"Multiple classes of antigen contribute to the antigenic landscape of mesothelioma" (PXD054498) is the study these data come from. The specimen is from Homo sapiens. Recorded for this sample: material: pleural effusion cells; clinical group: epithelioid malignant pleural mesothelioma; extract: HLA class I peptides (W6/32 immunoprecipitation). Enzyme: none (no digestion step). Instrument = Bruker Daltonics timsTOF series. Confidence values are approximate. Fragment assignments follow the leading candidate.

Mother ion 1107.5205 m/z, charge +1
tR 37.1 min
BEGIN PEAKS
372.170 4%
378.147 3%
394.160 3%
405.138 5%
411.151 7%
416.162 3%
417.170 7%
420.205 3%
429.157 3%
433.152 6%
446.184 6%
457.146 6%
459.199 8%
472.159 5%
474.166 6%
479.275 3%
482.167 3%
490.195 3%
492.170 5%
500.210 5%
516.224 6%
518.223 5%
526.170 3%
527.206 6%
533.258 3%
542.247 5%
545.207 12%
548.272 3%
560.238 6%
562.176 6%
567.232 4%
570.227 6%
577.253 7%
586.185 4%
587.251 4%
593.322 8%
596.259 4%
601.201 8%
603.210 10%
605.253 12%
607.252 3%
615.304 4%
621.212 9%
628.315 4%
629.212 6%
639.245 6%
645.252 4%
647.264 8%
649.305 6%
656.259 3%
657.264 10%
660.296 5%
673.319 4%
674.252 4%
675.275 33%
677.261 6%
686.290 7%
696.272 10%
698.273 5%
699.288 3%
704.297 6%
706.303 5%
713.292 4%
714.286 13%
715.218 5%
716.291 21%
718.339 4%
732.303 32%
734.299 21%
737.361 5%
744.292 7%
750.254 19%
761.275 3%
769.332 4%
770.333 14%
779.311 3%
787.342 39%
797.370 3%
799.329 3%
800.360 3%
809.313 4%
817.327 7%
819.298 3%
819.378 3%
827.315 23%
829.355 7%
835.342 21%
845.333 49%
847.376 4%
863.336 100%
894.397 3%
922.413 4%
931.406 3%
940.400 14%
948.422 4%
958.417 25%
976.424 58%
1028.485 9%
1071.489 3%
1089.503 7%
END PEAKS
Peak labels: 548.272 y5; 649.305 y6; 372.170 b3; 459.199 b4; 560.238 b5; 675.275 b6; 732.303 b7; 863.336 b8; 976.424 b9; 718.339 y7-H2O; 847.376 y8-H2O; 542.247 b5-H2O; 657.264 b6-H2O; 714.286 b7-H2O; 845.333 b8-H2O; 958.417 b9-H2O; 704.297 a7; 835.342 a8; 948.422 a9; 1089.503 precursor-H2O; 405.138 int(TDGM); 417.170 int(DGMI); 433.152 int(ESTD)
Leading candidate: IEESTDGMIL (confidence 0.99)
Modifications: none
Molecular formula: C46H78N10O19S
Monoisotopic mass: 1106.5165 Da
Share of listed intensity explained: 45%
Cleavages seen: 7 of 9
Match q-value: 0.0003
Source protein: La-related protein 4 (LARP4, Q71RC2)
Species: Homo sapiens
Observed mass: 1106.513 Da